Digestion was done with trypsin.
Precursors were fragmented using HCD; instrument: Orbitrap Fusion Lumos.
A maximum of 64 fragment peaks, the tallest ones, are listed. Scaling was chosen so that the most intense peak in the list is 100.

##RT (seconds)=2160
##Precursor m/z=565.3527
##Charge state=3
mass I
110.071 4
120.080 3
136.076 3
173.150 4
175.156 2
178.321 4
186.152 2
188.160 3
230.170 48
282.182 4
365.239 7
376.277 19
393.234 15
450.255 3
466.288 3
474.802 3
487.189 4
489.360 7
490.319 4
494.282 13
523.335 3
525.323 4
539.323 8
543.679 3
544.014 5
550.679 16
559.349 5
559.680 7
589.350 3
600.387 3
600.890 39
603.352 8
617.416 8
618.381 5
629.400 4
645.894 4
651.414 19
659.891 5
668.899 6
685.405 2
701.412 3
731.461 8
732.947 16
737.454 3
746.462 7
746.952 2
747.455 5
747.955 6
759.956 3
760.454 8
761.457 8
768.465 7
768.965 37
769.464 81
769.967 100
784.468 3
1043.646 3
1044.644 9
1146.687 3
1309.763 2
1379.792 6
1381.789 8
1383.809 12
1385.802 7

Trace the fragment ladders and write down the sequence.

For precursor m/z 565.3527 and charge 3+: neutral mass 1693.036 Da.

y series from the C-terminal end, starting value H2O + H+ (19.018):
y1 376.277: +357.259 = K(+229.16)
y2 489.360: +113.083 = L/I
y3 617.416: +128.056 = Q
y4 746.462: +129.046 = E
Gap between the last y ion and the whole peptide (MH+): 947.58 = an open gap

In the b series, reading runs from the N-terminus and begins at a proton (1.007):
b1 393.234: +392.227 = Y with the terminal +229.16
b2 494.282: +101.048 = T

Given the precursor mass, the b ion at 494.282 and the y ion at 746.462 break bonds that are 454.31 apart: a gap, perhaps K(+229.16) + P

Result: (+229.16)-YT[gap 454.31]EQLK(+229.16), incomplete where a mass is shown. Read L as L or I.

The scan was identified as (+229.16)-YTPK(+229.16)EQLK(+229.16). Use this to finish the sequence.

454.31 = PK(+229.16) (calculated 454.311)
The peptide's calculated mass is 1693.038 Da.

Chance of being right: 99%
Annotation: 136.076 -> Imm-Y | 230.170 -> tag ion | 365.239 -> a_1 | 376.277 -> y_1 | 393.234 -> b_1 | 466.288 -> a_2 | 474.802 -> b_4^2+ | 489.360 -> y_2 | 494.282 -> b_2 | 539.323 -> b_5^2+ | 559.349 -> precursor-H2O^3+ | 559.680 -> precursor-NH3^3+ | 600.387 -> y_3-NH3 | 600.890 -> y_6^2+ | 603.352 -> b_6^2+ | 617.416 -> y_3 | 651.414 -> y_7^2+ | 659.891 -> b_7^2+ | 685.405 -> int TPK(+229.16)E | 746.462 -> y_4